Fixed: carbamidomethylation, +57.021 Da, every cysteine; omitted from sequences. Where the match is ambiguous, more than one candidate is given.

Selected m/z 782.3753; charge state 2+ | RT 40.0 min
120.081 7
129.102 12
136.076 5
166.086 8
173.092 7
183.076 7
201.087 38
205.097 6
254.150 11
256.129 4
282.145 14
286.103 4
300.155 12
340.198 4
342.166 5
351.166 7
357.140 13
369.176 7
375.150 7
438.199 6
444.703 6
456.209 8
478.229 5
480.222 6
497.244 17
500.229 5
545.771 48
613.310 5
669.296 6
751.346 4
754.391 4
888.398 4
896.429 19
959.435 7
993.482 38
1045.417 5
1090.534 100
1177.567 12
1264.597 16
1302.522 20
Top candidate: EAVSSPPPADLCHAL
Confidence in the match: almost certain, 99%
Other contenders: none found
PTMs: only the fixed ones
Calculated monoisotopic mass: 1562.7399 Da
Bond coverage: 9 of 14
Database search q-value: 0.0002
Protein match: Elongation factor 1-beta (EEF1B2, P24534)
Protein positions: 39-53
Organism: Homo sapiens
Measured neutral mass: 1562.736 Da
Residues the ladder does not order: E1-A2, P8-D10, H13-L15
Peak labels:
ion	m/z
y3	340.198
y4	500.229
y5	613.310
y8	896.429
y9	993.482
y9(2+)	497.244
y10	1090.534
y10(2+)	545.771
y11	1177.567
y12	1264.597
b2	201.087
b3	300.155
b2-H2O	183.076
b3-H2O	282.145
b4-H2O	369.176
b5-H2O	456.209
a2	173.092
internal PPPAD	478.229

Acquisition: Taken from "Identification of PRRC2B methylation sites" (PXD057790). Species sampled: Homo sapiens. Sample conditions: strain: HEK 293T; extract: chymotrypsin digest. Digestion protease: chymotrypsin. The instrument in this experiment was Q Exactive; ions were fragmented by HCD.